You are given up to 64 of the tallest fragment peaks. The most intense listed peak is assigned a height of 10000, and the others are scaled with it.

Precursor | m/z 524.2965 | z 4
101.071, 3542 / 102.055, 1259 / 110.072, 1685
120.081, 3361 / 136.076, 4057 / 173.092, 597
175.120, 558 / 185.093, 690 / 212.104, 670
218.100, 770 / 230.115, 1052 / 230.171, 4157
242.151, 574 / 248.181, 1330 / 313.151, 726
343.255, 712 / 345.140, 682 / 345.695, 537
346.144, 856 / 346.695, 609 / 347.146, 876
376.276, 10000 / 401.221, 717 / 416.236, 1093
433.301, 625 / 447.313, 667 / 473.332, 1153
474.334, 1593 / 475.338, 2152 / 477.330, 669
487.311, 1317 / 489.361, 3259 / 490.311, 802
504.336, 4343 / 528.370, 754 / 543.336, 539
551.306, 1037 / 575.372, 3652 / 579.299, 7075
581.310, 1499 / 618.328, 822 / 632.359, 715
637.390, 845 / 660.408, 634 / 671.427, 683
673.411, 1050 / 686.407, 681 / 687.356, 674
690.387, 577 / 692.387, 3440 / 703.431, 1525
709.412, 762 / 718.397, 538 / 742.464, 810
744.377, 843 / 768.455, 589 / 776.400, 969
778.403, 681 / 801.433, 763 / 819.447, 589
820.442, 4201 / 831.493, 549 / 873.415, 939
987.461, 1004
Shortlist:
- [TMT6plex]-EGYLQIGATTQQAQK[TMT6plex], confident
Modifications: a TMT 6/10/11-plex tag on the N-terminus and a TMT 6/10/11-plex tag on K15 | Formula: C86[13C]8H154N22[15N]2O29 | Mass error: +2.2 ppm | Observed mass: 2093.157 Da
Peak identities:
101.071, 3542 = Q immonium / 102.055, 1259 = E immonium / 110.072, 1685 = ?
120.081, 3361 = ? / 136.076, 4057 = Y immonium / 173.092, 597 = int AT
175.120, 558 = ? / 185.093, 690 = ? / 212.104, 670 = int TQ-H2O
218.100, 770 = ? / 230.115, 1052 = int TQ / 230.171, 4157 = cleaved tag
242.151, 574 = int LQ / 248.181, 1330 = ? / 313.151, 726 = ?
343.255, 712 = ? / 345.140, 682 = ? / 345.695, 537 = ?
346.144, 856 = ? / 346.695, 609 = ? / 347.146, 876 = ?
376.276, 10000 = y1 / 401.221, 717 = ? / 416.236, 1093 = b2
433.301, 625 = ? / 447.313, 667 = ? / 473.332, 1153 = ?
474.334, 1593 = ? / 475.338, 2152 = ? / 477.330, 669 = ?
487.311, 1317 = y2-NH3 / 489.361, 3259 = ? / 490.311, 802 = ?
504.336, 4343 = y2 / 528.370, 754 = ? / 543.336, 539 = ?
551.306, 1037 = a3 / 575.372, 3652 = y3 / 579.299, 7075 = b3
581.310, 1499 = ? / 618.328, 822 = ? / 632.359, 715 = ?
637.390, 845 = ? / 660.408, 634 = ? / 671.427, 683 = ?
673.411, 1050 = ? / 686.407, 681 = y4-NH3 / 687.356, 674 = ?
690.387, 577 = ? / 692.387, 3440 = b4 / 703.431, 1525 = y4
709.412, 762 = ? / 718.397, 538 = ? / 742.464, 810 = ?
744.377, 843 = ? / 768.455, 589 = ? / 776.400, 969 = ?
778.403, 681 = ? / 801.433, 763 = ? / 819.447, 589 = ?
820.442, 4201 = b5 / 831.493, 549 = y5 / 873.415, 939 = ?
987.461, 1004 = ?

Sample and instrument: This sample is of Rattus norvegicus origin. Digestion protease: trypsin. Spectra were acquired by HCD fragmentation; the instrument was Q Exactive HF.